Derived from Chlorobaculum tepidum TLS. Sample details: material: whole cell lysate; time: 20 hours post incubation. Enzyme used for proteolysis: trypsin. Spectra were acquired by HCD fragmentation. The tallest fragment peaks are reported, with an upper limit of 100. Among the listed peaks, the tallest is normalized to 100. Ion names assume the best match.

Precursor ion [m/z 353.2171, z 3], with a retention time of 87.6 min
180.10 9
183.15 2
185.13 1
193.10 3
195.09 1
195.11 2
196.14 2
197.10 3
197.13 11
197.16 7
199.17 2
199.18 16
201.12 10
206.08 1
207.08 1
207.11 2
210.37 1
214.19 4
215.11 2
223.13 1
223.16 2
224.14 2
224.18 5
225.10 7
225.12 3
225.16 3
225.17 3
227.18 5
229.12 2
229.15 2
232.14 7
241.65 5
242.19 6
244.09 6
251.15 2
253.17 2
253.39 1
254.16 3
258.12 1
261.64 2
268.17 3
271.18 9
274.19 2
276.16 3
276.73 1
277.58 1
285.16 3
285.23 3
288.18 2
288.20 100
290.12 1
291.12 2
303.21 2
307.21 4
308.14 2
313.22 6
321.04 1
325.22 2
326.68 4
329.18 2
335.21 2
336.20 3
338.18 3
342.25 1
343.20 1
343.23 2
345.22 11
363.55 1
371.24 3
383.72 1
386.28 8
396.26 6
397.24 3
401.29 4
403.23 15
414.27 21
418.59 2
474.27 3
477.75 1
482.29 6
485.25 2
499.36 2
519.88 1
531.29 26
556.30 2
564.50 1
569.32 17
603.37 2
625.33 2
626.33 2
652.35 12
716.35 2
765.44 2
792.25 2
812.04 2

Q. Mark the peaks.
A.
- internal AL, 185.13
- internal DI-CO, 201.12
- a2, 214.19
- b2-H2O, 224.18
- b2-NH3, 225.16
- internal DI, 229.12
- b2, 242.19
- internal GAD, 244.09
- y2-NH3, 271.18
- y2, 288.20
- b3-H2O, 325.22
- internal TALG, 343.20
- b3, 343.23
- a4, 386.28
- b4-H2O, 396.26
- b4-NH3, 397.24
- y3, 403.23
- b4, 414.27
- y4, 474.27
- y5, 531.29

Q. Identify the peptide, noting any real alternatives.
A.
* KLTALGADIR (99%)

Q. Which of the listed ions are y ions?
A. y2, y3, y4 and y5.